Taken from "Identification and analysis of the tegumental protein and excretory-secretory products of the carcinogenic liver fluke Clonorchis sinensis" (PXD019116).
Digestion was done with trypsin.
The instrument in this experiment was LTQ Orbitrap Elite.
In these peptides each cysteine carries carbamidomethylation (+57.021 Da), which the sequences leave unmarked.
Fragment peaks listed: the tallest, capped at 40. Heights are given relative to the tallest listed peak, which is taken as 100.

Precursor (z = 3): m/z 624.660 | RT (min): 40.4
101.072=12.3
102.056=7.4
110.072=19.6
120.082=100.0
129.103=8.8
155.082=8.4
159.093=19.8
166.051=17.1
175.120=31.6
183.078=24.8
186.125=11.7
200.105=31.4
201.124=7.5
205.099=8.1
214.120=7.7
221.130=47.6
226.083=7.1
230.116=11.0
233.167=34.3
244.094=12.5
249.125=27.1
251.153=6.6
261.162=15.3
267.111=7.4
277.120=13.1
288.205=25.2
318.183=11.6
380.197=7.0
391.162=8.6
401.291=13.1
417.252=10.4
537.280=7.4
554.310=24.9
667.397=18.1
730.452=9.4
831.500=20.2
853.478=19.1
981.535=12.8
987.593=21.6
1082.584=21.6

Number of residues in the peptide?
The peptide is 15 residues long.

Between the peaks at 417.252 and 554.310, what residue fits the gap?
A gap of 137.058 fits histidine (H), residue mass 137.059.

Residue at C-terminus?
Arginine, written R.

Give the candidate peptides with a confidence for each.
AQTFENVTQWLHELR, 0.99

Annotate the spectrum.
y1 +R	175.120
y2 +L	288.205
y3 +E	417.252
y4 +H	554.310
y5 +L	667.397
y6 +W	853.478
y7 +Q	981.535
y8 +T	1082.584
b2 +AQ	200.105
y4-NH3	537.280
b2-NH3	183.078
int. NV-CO	186.125
int. VT	201.124
int. NV	214.120
int. TF-CO	221.130
int. EN-H2O	226.083
int. QT	230.116
int. EN	244.094
int. TF	249.125
int. LH	251.153
int. HE	267.111
int. FE	277.120
int. LHE	380.197
int. FEN	391.162
imm(Q)	101.072
imm(E)	102.056
imm(H)	110.072
imm(F)	120.082
imm(W)	159.093

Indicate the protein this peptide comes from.
Ras-related protein Rab-25 (CSKR_103240, A0A8T1LXM8, Clonorchis sinensis), residues 100 to 114; the same sequence is also encoded elsewhere (other genes: 1).

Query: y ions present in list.
y1, y2, y3, y4, y5, y6, y7 and y8.